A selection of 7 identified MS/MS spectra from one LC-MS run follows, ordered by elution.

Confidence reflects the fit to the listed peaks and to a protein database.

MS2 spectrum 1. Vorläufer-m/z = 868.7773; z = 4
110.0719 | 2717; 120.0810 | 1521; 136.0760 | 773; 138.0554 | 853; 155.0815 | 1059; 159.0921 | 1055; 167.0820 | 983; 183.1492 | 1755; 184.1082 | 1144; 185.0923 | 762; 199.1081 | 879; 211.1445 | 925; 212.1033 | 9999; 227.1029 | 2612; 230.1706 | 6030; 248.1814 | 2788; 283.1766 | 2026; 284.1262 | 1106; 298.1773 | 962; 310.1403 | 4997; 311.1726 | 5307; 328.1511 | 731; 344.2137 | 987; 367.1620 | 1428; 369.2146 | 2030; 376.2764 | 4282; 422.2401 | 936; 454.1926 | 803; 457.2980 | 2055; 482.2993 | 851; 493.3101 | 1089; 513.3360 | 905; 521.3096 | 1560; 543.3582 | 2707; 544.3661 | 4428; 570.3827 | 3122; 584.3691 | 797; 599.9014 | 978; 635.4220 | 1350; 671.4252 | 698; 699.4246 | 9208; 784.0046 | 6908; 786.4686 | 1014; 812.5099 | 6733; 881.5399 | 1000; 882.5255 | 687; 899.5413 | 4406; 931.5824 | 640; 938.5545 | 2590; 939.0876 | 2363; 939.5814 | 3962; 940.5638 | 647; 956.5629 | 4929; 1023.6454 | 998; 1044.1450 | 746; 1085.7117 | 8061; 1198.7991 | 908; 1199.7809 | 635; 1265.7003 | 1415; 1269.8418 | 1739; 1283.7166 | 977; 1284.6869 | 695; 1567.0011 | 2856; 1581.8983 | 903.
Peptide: [+229.1629]-NLLEISGPETVPLPNVPSIALPSK[+229.1629]PAK[+229.1629] with an M+3 precursor, probability 98%
Ions assigned:
110.0719 | 2717 "?"; 120.0810 | 1521 "?"; 136.0760 | 773 "?"; 138.0554 | 853 "?"; 155.0815 | 1059 "internal GP"; 159.0921 | 1055 "?"; 167.0820 | 983 "internal PS-H2O"; 183.1492 | 1755 "internal PL-CO"; 184.1082 | 1144 "internal PN-CO"; 185.0923 | 762 "internal PS"; 199.1081 | 879 "internal PE-CO"; 211.1445 | 925 "internal PL"; 212.1033 | 9999 "internal PN"; 227.1029 | 2612 "internal PE"; 230.1706 | 6030 "whole tag"; 248.1814 | 2788 "?"; 283.1766 | 2026 "?"; 284.1262 | 1106 "internal GPE"; 298.1773 | 962 "internal TVP"; 310.1403 | 4997 "internal PET-H2O"; 311.1726 | 5307 "internal PNV"; 328.1511 | 731 "internal PET"; 344.2137 | 987 "b1"; 367.1620 | 1428 "?"; 369.2146 | 2030 "internal PSIA"; 376.2764 | 4282 "y1"; 422.2401 | 936 "internal PLPN"; 454.1926 | 803 "?"; 457.2980 | 2055 "b2"; 482.2993 | 851 "internal PSIAL"; 493.3101 | 1089 "?"; 513.3360 | 905 "?"; 521.3096 | 1560 "internal PLPNV"; 543.3582 | 2707 "y6^2"; 544.3661 | 4428 "y3"; 570.3827 | 3122 "b3"; 584.3691 | 797 "?"; 599.9014 | 978 "y7^2"; 635.4220 | 1350 "y8^2"; 671.4252 | 698 "?"; 699.4246 | 9208 "b4"; 784.0046 | 6908 "y11^2"; 786.4686 | 1014 "?"; 812.5099 | 6733 "b5"; 881.5399 | 1000 "?"; 882.5255 | 687 "?"; 899.5413 | 4406 "b6"; 931.5824 | 640 "?"; 938.5545 | 2590 "b7-H2O"; 939.0876 | 2363 "y14^2"; 939.5814 | 3962 "y14^2+i"; 940.5638 | 647 "?"; 956.5629 | 4929 "b7"; 1023.6454 | 998 "?"; 1044.1450 | 746 "?"; 1085.7117 | 8061 "y6"; 1198.7991 | 908 "y7"; 1199.7809 | 635 "?"; 1265.7003 | 1415 "b10-H2O"; 1269.8418 | 1739 "y8"; 1283.7166 | 977 "b10"; 1284.6869 | 695 "?"; 1567.0011 | 2856 "y11"; 1581.8983 | 903 "?".

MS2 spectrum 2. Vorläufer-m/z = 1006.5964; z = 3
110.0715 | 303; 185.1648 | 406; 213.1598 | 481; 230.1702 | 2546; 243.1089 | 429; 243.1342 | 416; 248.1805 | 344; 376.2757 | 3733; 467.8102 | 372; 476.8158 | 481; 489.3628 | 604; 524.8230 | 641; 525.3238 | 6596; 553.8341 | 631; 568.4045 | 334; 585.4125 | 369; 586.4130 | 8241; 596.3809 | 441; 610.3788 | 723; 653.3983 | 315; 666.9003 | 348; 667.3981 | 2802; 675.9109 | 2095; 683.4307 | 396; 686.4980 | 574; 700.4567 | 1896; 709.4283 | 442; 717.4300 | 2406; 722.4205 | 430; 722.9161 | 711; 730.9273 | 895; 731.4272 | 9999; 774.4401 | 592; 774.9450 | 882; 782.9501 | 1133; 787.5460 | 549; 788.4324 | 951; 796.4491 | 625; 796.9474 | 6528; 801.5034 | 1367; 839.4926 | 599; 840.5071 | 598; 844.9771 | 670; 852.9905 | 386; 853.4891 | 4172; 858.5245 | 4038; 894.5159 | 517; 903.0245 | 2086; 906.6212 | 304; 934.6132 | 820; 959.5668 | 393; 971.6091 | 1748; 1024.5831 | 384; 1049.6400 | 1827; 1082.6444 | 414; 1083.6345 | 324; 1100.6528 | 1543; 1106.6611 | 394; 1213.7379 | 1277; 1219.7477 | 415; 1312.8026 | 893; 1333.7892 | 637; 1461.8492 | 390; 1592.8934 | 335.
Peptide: [+229.1629]-K[+229.1629]VTFN[+0.9840]GLNQMIVIELGTNPLK[+229.1629], probability 99%
Ions assigned:
110.0715 | 303 "?"; 185.1648 | 406 "internal IV-CO"; 213.1598 | 481 "internal IV"; 230.1702 | 2546 "whole tag"; 243.1089 | 429 "internal NQ"; 243.1342 | 416 "internal IE"; 248.1805 | 344 "?"; 376.2757 | 3733 "y1"; 467.8102 | 372 "b4^2"; 476.8158 | 481 "?"; 489.3628 | 604 "y2"; 524.8230 | 641 "?"; 525.3238 | 6596 "b5^2"; 553.8341 | 631 "b6^2"; 568.4045 | 334 "y3-H2O"; 585.4125 | 369 "?"; 586.4130 | 8241 "y3"; 596.3809 | 441 "?"; 610.3788 | 723 "b7^2"; 653.3983 | 315 "?"; 666.9003 | 348 "?"; 667.3981 | 2802 "b8^2"; 675.9109 | 2095 "?"; 683.4307 | 396 "y4-NH3"; 686.4980 | 574 "b2"; 700.4567 | 1896 "y4"; 709.4283 | 442 "?"; 717.4300 | 2406 "?"; 722.4205 | 430 "b9-H2O^2"; 722.9161 | 711 "b9-NH3^2"; 730.9273 | 895 "?"; 731.4272 | 9999 "b9^2"; 774.4401 | 592 "?"; 774.9450 | 882 "?"; 782.9501 | 1133 "?"; 787.5460 | 549 "b3"; 788.4324 | 951 "b10-NH3^2"; 796.4491 | 625 "?"; 796.9474 | 6528 "b10^2"; 801.5034 | 1367 "y5"; 839.4926 | 599 "?"; 840.5071 | 598 "y6-H2O"; 844.9771 | 670 "b11-NH3^2"; 852.9905 | 386 "?"; 853.4891 | 4172 "b11^2"; 858.5245 | 4038 "y6"; 894.5159 | 517 "b12-NH3^2"; 903.0245 | 2086 "b12^2"; 906.6212 | 304 "a4"; 934.6132 | 820 "b4"; 959.5668 | 393 "b13^2"; 971.6091 | 1748 "y7"; 1024.5831 | 384 "?"; 1049.6400 | 1827 "b5"; 1082.6444 | 414 "y8-H2O"; 1083.6345 | 324 "y8-NH3"; 1100.6528 | 1543 "y8"; 1106.6611 | 394 "b6"; 1213.7379 | 1277 "y9"; 1219.7477 | 415 "b7"; 1312.8026 | 893 "y10"; 1333.7892 | 637 "b8"; 1461.8492 | 390 "b9"; 1592.8934 | 335 "b10".

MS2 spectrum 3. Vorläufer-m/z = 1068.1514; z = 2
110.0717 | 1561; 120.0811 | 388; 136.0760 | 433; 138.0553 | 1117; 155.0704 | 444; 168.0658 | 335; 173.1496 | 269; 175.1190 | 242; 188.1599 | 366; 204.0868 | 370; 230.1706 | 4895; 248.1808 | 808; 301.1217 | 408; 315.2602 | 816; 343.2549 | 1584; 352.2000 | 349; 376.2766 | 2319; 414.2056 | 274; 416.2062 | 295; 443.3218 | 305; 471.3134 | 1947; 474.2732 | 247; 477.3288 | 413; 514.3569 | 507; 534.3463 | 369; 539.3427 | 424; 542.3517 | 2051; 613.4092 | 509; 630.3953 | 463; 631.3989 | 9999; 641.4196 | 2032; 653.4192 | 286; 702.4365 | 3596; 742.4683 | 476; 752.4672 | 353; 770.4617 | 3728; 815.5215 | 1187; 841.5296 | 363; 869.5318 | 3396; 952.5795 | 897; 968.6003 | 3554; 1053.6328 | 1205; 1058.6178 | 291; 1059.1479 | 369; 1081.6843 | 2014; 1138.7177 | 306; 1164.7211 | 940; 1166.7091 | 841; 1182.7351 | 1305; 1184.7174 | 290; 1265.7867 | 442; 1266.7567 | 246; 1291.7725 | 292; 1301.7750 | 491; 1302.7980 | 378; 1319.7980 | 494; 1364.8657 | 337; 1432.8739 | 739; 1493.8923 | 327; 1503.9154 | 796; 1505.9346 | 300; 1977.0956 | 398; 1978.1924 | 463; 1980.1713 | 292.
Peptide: [+229.1629]-LQAVEVVITHLAPGTK[+229.1629] with an M+1 precursor, probability 90%
Ions assigned:
110.0717 | 1561 "imm H"; 120.0811 | 388 "?"; 136.0760 | 433 "?"; 138.0553 | 1117 "?"; 155.0704 | 444 "?"; 168.0658 | 335 "?"; 173.1496 | 269 "?"; 175.1190 | 242 "?"; 188.1599 | 366 "?"; 204.0868 | 370 "?"; 230.1706 | 4895 "whole tag"; 248.1808 | 808 "?"; 301.1217 | 408 "?"; 315.2602 | 816 "a1"; 343.2549 | 1584 "b1"; 352.2000 | 349 "internal ITH"; 376.2766 | 2319 "y1"; 414.2056 | 274 "?"; 416.2062 | 295 "?"; 443.3218 | 305 "a2"; 471.3134 | 1947 "b2"; 474.2732 | 247 "?"; 477.3288 | 413 "y2"; 514.3569 | 507 "a3"; 534.3463 | 369 "y3"; 539.3427 | 424 "?"; 542.3517 | 2051 "b3"; 613.4092 | 509 "?"; 630.3953 | 463 "?"; 631.3989 | 9999 "y4"; 641.4196 | 2032 "b4"; 653.4192 | 286 "?"; 702.4365 | 3596 "y5"; 742.4683 | 476 "a5"; 752.4672 | 353 "b12^2"; 770.4617 | 3728 "b5"; 815.5215 | 1187 "y6"; 841.5296 | 363 "?"; 869.5318 | 3396 "b6"; 952.5795 | 897 "y7"; 968.6003 | 3554 "b7"; 1053.6328 | 1205 "y8"; 1058.6178 | 291 "?"; 1059.1479 | 369 "p-NH3^2"; 1081.6843 | 2014 "b8"; 1138.7177 | 306 "?"; 1164.7211 | 940 "b9-H2O"; 1166.7091 | 841 "y9"; 1182.7351 | 1305 "b9"; 1184.7174 | 290 "?"; 1265.7867 | 442 "y10"; 1266.7567 | 246 "?"; 1291.7725 | 292 "?"; 1301.7750 | 491 "b10-H2O"; 1302.7980 | 378 "?"; 1319.7980 | 494 "b10"; 1364.8657 | 337 "?"; 1432.8739 | 739 "b11"; 1493.8923 | 327 "y12"; 1503.9154 | 796 "b12"; 1505.9346 | 300 "?"; 1977.0956 | 398 "?"; 1978.1924 | 463 "?"; 1980.1713 | 292 "?".

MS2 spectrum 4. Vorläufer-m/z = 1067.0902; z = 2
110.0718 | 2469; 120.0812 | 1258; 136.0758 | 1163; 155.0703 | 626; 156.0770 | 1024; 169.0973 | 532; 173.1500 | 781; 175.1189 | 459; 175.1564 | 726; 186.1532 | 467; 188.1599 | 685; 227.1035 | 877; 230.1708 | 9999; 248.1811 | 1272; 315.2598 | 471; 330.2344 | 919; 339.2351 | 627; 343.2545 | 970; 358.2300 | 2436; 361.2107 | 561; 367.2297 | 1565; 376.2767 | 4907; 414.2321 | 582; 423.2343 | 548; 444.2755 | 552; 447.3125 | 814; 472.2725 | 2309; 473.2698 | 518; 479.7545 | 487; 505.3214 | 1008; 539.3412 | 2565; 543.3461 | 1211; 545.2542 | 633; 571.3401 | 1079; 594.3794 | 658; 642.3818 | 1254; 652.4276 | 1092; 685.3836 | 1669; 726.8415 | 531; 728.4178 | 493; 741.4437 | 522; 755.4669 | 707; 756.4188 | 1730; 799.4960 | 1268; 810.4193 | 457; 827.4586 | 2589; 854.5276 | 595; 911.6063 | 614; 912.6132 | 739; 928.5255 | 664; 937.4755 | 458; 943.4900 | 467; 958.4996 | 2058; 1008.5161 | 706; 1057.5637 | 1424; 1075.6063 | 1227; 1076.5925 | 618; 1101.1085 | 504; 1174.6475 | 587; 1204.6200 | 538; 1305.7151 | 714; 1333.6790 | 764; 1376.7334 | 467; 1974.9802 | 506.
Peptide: [+229.1629]-QNVNAAMVFEFLYK[+229.1629] with an M+1 precursor, probability 99%
Ions assigned:
110.0718 | 2469 "?"; 120.0812 | 1258 "imm F"; 136.0758 | 1163 "imm Y"; 155.0703 | 626 "?"; 156.0770 | 1024 "?"; 169.0973 | 532 "?"; 173.1500 | 781 "?"; 175.1189 | 459 "?"; 175.1564 | 726 "?"; 186.1532 | 467 "?"; 188.1599 | 685 "?"; 227.1035 | 877 "?"; 230.1708 | 9999 "whole tag"; 248.1811 | 1272 "?"; 315.2598 | 471 "?"; 330.2344 | 919 "a1"; 339.2351 | 627 "?"; 343.2545 | 970 "?"; 358.2300 | 2436 "b1"; 361.2107 | 561 "?"; 367.2297 | 1565 "?"; 376.2767 | 4907 "y1"; 414.2321 | 582 "?"; 423.2343 | 548 "?"; 444.2755 | 552 "a2"; 447.3125 | 814 "?"; 472.2725 | 2309 "b2"; 473.2698 | 518 "?"; 479.7545 | 487 "?"; 505.3214 | 1008 "?"; 539.3412 | 2565 "y2"; 543.3461 | 1211 "a3"; 545.2542 | 633 "?"; 571.3401 | 1079 "b3"; 594.3794 | 658 "?"; 642.3818 | 1254 "?"; 652.4276 | 1092 "y3"; 685.3836 | 1669 "b4"; 726.8415 | 531 "?"; 728.4178 | 493 "?"; 741.4437 | 522 "?"; 755.4669 | 707 "?"; 756.4188 | 1730 "b5"; 799.4960 | 1268 "y4"; 810.4193 | 457 "?"; 827.4586 | 2589 "b6"; 854.5276 | 595 "?"; 911.6063 | 614 "?"; 912.6132 | 739 "?"; 928.5255 | 664 "y5"; 937.4755 | 458 "?"; 943.4900 | 467 "?"; 958.4996 | 2058 "b7"; 1008.5161 | 706 "?"; 1057.5637 | 1424 "b8"; 1075.6063 | 1227 "y6"; 1076.5925 | 618 "?"; 1101.1085 | 504 "?"; 1174.6475 | 587 "?"; 1204.6200 | 538 "?"; 1305.7151 | 714 "y8"; 1333.6790 | 764 "b10"; 1376.7334 | 467 "?"; 1974.9802 | 506 "?".

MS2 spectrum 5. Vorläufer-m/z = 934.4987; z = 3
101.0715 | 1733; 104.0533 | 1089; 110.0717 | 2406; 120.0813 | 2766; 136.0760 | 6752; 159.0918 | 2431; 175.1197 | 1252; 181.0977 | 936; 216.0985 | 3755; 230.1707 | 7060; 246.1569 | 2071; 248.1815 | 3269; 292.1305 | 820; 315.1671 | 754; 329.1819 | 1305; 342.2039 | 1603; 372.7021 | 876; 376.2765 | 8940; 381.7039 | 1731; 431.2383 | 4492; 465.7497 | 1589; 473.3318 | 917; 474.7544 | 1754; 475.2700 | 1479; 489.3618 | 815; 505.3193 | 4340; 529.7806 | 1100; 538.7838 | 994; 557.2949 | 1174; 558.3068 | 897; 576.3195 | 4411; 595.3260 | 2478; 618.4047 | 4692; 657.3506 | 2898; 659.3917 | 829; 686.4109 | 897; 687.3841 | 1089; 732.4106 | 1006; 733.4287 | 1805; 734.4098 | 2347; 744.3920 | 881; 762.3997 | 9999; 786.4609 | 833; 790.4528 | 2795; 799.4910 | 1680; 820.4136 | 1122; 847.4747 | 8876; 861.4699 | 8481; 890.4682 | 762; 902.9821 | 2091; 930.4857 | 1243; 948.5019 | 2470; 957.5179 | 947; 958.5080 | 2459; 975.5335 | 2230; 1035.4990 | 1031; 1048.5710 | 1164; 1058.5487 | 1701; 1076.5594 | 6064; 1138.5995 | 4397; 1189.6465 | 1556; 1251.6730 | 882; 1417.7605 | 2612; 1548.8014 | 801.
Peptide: [+229.1629]-SGTTWVSQILDMIYQGGDLEK[+229.1629] with an M+2 precursor, probability 99%
Ions assigned:
101.0715 | 1733 "imm Q"; 104.0533 | 1089 "imm M"; 110.0717 | 2406 "?"; 120.0813 | 2766 "?"; 136.0760 | 6752 "imm Y"; 159.0918 | 2431 "imm W"; 175.1197 | 1252 "?"; 181.0977 | 936 "?"; 216.0985 | 3755 "internal SQ"; 230.1707 | 7060 "whole tag"; 246.1569 | 2071 "?"; 248.1815 | 3269 "?"; 292.1305 | 820 "internal YQ"; 315.1671 | 754 "internal VSQ"; 329.1819 | 1305 "internal SQI"; 342.2039 | 1603 "internal ILD"; 372.7021 | 876 "?"; 376.2765 | 8940 "y1"; 381.7039 | 1731 "?"; 431.2383 | 4492 "?"; 465.7497 | 1589 "?"; 473.3318 | 917 "?"; 474.7544 | 1754 "?"; 475.2700 | 1479 "b3"; 489.3618 | 815 "?"; 505.3193 | 4340 "y2"; 529.7806 | 1100 "?"; 538.7838 | 994 "?"; 557.2949 | 1174 "?"; 558.3068 | 897 "b4-H2O"; 576.3195 | 4411 "b4"; 595.3260 | 2478 "?"; 618.4047 | 4692 "y3"; 657.3506 | 2898 "?"; 659.3917 | 829 "?"; 686.4109 | 897 "?"; 687.3841 | 1089 "?"; 732.4106 | 1006 "?"; 733.4287 | 1805 "y4"; 734.4098 | 2347 "a5"; 744.3920 | 881 "b5-H2O"; 762.3997 | 9999 "b5"; 786.4609 | 833 "?"; 790.4528 | 2795 "y5"; 799.4910 | 1680 "?"; 820.4136 | 1122 "?"; 847.4747 | 8876 "y6"; 861.4699 | 8481 "b6"; 890.4682 | 762 "?"; 902.9821 | 2091 "?"; 930.4857 | 1243 "b7-H2O"; 948.5019 | 2470 "b7"; 957.5179 | 947 "y7-H2O"; 958.5080 | 2459 "y7-NH3"; 975.5335 | 2230 "y7"; 1035.4990 | 1031 "?"; 1048.5710 | 1164 "a8"; 1058.5487 | 1701 "b8-H2O"; 1076.5594 | 6064 "b8"; 1138.5995 | 4397 "y8"; 1189.6465 | 1556 "b9"; 1251.6730 | 882 "y9"; 1417.7605 | 2612 "b11"; 1548.8014 | 801 "b12".

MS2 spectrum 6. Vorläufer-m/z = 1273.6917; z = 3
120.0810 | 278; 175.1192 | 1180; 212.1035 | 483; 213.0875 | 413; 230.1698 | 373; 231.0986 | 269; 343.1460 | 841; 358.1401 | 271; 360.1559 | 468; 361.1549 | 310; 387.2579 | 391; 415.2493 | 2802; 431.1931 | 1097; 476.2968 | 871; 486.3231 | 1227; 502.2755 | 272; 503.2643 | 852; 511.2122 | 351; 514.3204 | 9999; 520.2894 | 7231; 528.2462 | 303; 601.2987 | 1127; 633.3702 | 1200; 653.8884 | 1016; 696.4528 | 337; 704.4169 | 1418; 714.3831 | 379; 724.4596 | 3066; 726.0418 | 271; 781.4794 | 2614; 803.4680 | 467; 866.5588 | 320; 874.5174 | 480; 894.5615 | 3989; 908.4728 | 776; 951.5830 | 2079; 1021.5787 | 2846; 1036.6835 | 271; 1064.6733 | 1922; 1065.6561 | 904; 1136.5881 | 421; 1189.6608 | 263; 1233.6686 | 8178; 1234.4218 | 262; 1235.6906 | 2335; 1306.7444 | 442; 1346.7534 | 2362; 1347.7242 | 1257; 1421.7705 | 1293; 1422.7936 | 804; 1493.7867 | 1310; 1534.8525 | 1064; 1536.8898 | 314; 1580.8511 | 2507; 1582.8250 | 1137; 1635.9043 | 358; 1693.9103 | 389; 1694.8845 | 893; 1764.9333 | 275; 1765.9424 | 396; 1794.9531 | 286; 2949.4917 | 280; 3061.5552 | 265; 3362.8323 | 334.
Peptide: [+229.1629]-GGAVPIGIGIGNADITEMQTISFIPDFAVAIPTFR with an M+1 precursor, probability 95%
Ions assigned:
120.0810 | 278 "imm F"; 175.1192 | 1180 "y1"; 212.1035 | 483 "?"; 213.0875 | 413 "internal PD"; 230.1698 | 373 "whole tag"; 231.0986 | 269 "internal TE"; 343.1460 | 841 "internal MQT-H2O"; 358.1401 | 271 "?"; 360.1559 | 468 "internal PDF"; 361.1549 | 310 "internal MQT"; 387.2579 | 391 "a3"; 415.2493 | 2802 "b3"; 431.1931 | 1097 "internal PDFA"; 476.2968 | 871 "?"; 486.3231 | 1227 "a4"; 502.2755 | 272 "y4-H2O"; 503.2643 | 852 "y4-NH3"; 511.2122 | 351 "?"; 514.3204 | 9999 "b4"; 520.2894 | 7231 "y4"; 528.2462 | 303 "?"; 601.2987 | 1127 "internal PDFAVA"; 633.3702 | 1200 "y5"; 653.8884 | 1016 "?"; 696.4528 | 337 "?"; 704.4169 | 1418 "y6"; 714.3831 | 379 "?"; 724.4596 | 3066 "b6"; 726.0418 | 271 "?"; 781.4794 | 2614 "b7"; 803.4680 | 467 "y7"; 866.5588 | 320 "?"; 874.5174 | 480 "y8"; 894.5615 | 3989 "b8"; 908.4728 | 776 "?"; 951.5830 | 2079 "b9"; 1021.5787 | 2846 "y9"; 1036.6835 | 271 "?"; 1064.6733 | 1922 "b10"; 1065.6561 | 904 "?"; 1136.5881 | 421 "y10"; 1189.6608 | 263 "?"; 1233.6686 | 8178 "y11"; 1234.4218 | 262 "?"; 1235.6906 | 2335 "?"; 1306.7444 | 442 "b13"; 1346.7534 | 2362 "y12"; 1347.7242 | 1257 "?"; 1421.7705 | 1293 "b14"; 1422.7936 | 804 "?"; 1493.7867 | 1310 "y13"; 1534.8525 | 1064 "b15"; 1536.8898 | 314 "?"; 1580.8511 | 2507 "y14"; 1582.8250 | 1137 "?"; 1635.9043 | 358 "b16"; 1693.9103 | 389 "y15"; 1694.8845 | 893 "?"; 1764.9333 | 275 "?"; 1765.9424 | 396 "?"; 1794.9531 | 286 "y16"; 2949.4917 | 280 "?"; 3061.5552 | 265 "?"; 3362.8323 | 334 "?".

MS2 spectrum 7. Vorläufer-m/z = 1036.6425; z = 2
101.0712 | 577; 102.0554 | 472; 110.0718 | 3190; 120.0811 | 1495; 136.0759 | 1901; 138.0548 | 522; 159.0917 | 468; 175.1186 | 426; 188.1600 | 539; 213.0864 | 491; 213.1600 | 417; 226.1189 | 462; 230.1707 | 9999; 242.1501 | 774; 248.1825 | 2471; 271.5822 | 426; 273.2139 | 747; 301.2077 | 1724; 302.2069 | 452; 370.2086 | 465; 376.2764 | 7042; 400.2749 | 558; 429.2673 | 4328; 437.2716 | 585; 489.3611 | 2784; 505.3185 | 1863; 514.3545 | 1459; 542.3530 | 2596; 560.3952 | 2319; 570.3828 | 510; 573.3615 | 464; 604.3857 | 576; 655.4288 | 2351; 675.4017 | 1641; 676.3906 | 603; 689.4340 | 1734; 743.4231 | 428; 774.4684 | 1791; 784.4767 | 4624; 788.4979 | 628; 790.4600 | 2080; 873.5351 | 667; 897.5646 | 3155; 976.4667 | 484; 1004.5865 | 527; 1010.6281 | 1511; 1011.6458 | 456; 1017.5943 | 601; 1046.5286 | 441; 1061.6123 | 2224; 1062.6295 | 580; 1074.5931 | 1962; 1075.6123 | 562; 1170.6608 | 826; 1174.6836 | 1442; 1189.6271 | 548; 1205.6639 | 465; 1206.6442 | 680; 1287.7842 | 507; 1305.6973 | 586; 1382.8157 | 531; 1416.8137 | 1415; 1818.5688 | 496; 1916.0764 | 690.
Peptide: [+229.1629]-AQIIELLC[+57.0215]IVEALK[+229.1629] with an M+1 precursor, probability 99%
Ions assigned:
101.0712 | 577 "imm Q"; 102.0554 | 472 "imm E"; 110.0718 | 3190 "?"; 120.0811 | 1495 "?"; 136.0759 | 1901 "?"; 138.0548 | 522 "?"; 159.0917 | 468 "?"; 175.1186 | 426 "?"; 188.1600 | 539 "?"; 213.0864 | 491 "?"; 213.1600 | 417 "internal IV"; 226.1189 | 462 "?"; 230.1707 | 9999 "whole tag"; 242.1501 | 774 "internal QI"; 248.1825 | 2471 "?"; 271.5822 | 426 "?"; 273.2139 | 747 "a1"; 301.2077 | 1724 "b1"; 302.2069 | 452 "?"; 370.2086 | 465 "?"; 376.2764 | 7042 "y1"; 400.2749 | 558 "?"; 429.2673 | 4328 "b2"; 437.2716 | 585 "?"; 489.3611 | 2784 "y2"; 505.3185 | 1863 "?"; 514.3545 | 1459 "a3"; 542.3530 | 2596 "b3"; 560.3952 | 2319 "y3"; 570.3828 | 510 "?"; 573.3615 | 464 "?"; 604.3857 | 576 "?"; 655.4288 | 2351 "b4"; 675.4017 | 1641 "?"; 676.3906 | 603 "?"; 689.4340 | 1734 "y4"; 743.4231 | 428 "?"; 774.4684 | 1791 "?"; 784.4767 | 4624 "b5"; 788.4979 | 628 "y5"; 790.4600 | 2080 "?"; 873.5351 | 667 "?"; 897.5646 | 3155 "b6"; 976.4667 | 484 "?"; 1004.5865 | 527 "?"; 1010.6281 | 1511 "b7"; 1011.6458 | 456 "?"; 1017.5943 | 601 "?"; 1046.5286 | 441 "?"; 1061.6123 | 2224 "y7"; 1062.6295 | 580 "?"; 1074.5931 | 1962 "?"; 1075.6123 | 562 "?"; 1170.6608 | 826 "b8"; 1174.6836 | 1442 "y8"; 1189.6271 | 548 "?"; 1205.6639 | 465 "?"; 1206.6442 | 680 "?"; 1287.7842 | 507 "y9"; 1305.6973 | 586 "?"; 1382.8157 | 531 "b10"; 1416.8137 | 1415 "y10"; 1818.5688 | 496 "?"; 1916.0764 | 690 "?".

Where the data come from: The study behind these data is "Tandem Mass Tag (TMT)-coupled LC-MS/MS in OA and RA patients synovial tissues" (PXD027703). organism=Homo sapiens. Quantitative proteomics comparing synovial tissue from rheumatoid arthritis and osteoarthritis patients undergoing joint replacement. Patient samples were pooled into three groups per disease, TMT-labelled, combined into one multiplex and fractionated by high pH reversed phase; each run is one fraction of the mixed sample. Recorded for this sample: run type: fraction series; material: synovial tissue; mixed groups: rheumatoid arthritis pools and osteoarthritis pools; extract: high pH reversed-phase peptide fraction. The proteins had been digested by trypsin. Fragment spectra were generated by HCD and measured on Q Exactive.